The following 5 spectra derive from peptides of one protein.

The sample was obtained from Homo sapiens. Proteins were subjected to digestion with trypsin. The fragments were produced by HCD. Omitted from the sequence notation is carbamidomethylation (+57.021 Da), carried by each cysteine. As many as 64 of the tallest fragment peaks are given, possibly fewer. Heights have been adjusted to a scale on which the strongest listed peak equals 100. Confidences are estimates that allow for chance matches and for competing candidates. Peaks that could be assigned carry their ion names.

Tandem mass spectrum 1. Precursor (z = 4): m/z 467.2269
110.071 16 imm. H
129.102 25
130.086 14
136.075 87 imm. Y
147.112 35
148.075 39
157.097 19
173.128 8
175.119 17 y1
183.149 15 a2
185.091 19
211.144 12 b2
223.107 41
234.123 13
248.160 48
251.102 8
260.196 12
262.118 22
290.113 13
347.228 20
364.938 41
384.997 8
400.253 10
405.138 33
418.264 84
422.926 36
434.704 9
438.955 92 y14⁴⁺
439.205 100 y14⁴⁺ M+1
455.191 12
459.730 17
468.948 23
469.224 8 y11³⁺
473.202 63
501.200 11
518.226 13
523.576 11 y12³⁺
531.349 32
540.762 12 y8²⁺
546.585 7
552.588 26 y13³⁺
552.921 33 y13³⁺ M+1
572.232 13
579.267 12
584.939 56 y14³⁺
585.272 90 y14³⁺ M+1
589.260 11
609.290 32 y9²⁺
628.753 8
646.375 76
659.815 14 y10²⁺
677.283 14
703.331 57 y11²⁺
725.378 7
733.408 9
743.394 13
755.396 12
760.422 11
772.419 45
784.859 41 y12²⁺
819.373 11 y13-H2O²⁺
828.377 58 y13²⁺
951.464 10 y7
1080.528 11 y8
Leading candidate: LPSYSTHELCERFAR
ID confidence: firm, 99%

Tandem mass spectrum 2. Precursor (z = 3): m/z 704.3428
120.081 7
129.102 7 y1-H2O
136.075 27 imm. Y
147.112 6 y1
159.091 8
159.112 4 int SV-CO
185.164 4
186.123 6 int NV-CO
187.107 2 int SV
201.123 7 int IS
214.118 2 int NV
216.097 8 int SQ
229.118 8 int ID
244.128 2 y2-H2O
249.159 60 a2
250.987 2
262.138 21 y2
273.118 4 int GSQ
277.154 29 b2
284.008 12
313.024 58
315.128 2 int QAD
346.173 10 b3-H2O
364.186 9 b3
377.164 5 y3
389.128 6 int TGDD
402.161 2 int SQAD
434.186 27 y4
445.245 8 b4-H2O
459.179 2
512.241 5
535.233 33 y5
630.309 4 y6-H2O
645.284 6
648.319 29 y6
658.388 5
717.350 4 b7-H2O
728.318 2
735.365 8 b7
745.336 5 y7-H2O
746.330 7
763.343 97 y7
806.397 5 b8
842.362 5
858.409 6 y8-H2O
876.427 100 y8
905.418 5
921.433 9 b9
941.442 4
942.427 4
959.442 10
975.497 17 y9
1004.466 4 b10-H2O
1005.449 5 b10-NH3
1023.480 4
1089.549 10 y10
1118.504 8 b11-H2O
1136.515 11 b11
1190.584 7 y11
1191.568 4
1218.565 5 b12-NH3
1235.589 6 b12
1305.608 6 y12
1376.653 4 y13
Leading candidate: YISVGSQADTNVIDLTGDDK
ID confidence: firm, 99%

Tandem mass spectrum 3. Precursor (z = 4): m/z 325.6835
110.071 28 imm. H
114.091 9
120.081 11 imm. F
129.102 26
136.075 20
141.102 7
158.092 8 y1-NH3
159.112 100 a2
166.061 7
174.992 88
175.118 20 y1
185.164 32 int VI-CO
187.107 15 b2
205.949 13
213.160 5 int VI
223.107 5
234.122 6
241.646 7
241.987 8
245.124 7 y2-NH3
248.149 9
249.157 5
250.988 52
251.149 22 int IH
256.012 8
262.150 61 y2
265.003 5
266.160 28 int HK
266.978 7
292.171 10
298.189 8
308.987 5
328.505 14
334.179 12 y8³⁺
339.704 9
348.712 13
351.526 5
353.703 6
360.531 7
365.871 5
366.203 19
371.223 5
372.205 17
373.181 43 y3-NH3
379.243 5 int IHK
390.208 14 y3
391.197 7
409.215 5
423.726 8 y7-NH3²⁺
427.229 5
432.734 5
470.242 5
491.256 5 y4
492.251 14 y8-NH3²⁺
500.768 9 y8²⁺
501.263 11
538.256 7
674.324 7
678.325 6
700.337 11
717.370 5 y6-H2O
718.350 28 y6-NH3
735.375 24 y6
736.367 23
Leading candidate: SVIHKPFTQSR
ID confidence: firm, 99%

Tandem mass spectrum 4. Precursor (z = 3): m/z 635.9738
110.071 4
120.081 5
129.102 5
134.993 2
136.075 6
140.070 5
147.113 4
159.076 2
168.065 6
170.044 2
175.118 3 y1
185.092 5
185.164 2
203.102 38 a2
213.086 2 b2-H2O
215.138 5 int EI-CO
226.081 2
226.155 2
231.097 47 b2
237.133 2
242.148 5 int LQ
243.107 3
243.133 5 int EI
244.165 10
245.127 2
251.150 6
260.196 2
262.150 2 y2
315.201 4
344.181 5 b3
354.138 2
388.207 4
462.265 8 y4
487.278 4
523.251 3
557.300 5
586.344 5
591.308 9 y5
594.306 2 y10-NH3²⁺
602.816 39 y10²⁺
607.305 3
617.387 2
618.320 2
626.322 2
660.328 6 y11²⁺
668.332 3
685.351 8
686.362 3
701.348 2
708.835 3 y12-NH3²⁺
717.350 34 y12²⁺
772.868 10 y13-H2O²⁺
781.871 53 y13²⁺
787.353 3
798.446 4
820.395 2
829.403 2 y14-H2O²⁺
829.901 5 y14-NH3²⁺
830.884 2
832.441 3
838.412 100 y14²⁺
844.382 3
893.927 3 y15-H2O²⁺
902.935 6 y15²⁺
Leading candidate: TEIENDTRDLQESISR
ID confidence: firm, 99%

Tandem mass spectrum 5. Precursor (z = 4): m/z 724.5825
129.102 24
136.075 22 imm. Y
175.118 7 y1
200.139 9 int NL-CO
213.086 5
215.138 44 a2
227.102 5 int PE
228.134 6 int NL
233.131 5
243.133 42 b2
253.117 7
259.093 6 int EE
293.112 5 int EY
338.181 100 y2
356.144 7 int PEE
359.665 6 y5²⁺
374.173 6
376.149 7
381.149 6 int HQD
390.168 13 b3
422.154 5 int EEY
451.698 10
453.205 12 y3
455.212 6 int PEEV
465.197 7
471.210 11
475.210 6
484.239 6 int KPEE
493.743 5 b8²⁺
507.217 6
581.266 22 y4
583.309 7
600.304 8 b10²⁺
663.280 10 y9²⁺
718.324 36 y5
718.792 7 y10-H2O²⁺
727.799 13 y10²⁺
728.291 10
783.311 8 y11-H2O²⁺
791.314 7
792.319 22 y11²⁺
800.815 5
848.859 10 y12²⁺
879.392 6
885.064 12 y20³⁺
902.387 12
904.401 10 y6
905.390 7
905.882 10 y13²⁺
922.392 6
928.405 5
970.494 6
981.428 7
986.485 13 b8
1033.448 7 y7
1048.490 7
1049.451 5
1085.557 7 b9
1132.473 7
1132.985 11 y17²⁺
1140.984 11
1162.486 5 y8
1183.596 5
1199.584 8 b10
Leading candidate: LEM(+15.99)IKPEEVNLEEYEEWHQDYR
ID confidence: firm, 99%

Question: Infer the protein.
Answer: Ubiquitin carboxyl-terminal hydrolase 25 (USP25, Q9UHP3).

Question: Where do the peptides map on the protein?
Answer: YISVGSQADTNVIDLTGDDK (80-99), SVIHKPFTQSR (516-526), TEIENDTRDLQESISR (557-572), LEMIKPEEVNLEEYEEWHQDYR (851-872), LPSYSTHELCERFAR (1028-1042).

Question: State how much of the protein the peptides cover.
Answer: In residues: 84 of 1055, or 8%.